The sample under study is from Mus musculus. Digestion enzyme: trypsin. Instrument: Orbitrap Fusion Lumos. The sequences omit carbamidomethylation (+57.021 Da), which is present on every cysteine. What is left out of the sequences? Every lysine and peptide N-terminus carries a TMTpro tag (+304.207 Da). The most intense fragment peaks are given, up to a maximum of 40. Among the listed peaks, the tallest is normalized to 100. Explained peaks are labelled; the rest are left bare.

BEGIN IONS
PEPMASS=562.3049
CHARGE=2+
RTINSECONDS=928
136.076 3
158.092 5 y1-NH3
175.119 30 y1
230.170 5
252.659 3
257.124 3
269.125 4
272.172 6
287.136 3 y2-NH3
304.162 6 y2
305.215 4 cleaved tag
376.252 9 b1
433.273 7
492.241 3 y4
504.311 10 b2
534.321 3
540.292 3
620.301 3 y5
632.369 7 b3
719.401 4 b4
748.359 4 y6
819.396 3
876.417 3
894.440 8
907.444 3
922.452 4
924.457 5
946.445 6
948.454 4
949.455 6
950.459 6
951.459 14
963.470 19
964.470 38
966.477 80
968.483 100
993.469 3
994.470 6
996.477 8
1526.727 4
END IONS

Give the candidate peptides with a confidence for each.
AQQSTER [very high]

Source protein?
Nuclear receptor-binding factor 2 (Nrbf2, Q8VCQ3), residues 86 to 92.